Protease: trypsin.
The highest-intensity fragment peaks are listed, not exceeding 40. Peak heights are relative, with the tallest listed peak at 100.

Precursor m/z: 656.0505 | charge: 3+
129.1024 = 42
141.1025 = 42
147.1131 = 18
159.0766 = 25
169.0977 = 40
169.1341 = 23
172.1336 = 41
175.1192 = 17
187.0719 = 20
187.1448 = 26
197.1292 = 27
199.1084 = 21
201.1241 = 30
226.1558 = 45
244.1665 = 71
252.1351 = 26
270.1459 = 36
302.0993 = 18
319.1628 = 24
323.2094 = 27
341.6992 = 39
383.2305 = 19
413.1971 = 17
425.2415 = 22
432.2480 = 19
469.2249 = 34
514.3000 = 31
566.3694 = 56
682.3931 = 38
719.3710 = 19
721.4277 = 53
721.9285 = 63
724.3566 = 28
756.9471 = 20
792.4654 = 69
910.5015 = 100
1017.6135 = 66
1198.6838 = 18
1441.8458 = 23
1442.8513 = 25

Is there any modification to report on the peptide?
No, none to report.

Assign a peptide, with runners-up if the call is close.
1) APTIAAPVVEPKPEPPKPK - secure

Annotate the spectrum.
147.1131 is y1 | 244.1665 is y2 | 566.3694 is y5 | 792.4654 is y7 | 1017.6135 is y9 | 1441.8458 is y13 | 756.9471 is y14++ | 169.0977 is b2 | 270.1459 is b3 | 383.2305 is b4 | 721.4277 is b8 | 129.1024 is y1-H2O | 226.1558 is y2-H2O | 252.1351 is b3-H2O | 141.1025 is a2 | 169.1341 is PV-CO internal | 197.1292 is PV internal | 199.1084 is PT internal | 323.2094 is PKP internal | 425.2415 is PVVE internal | 1442.8513 is y13 M+1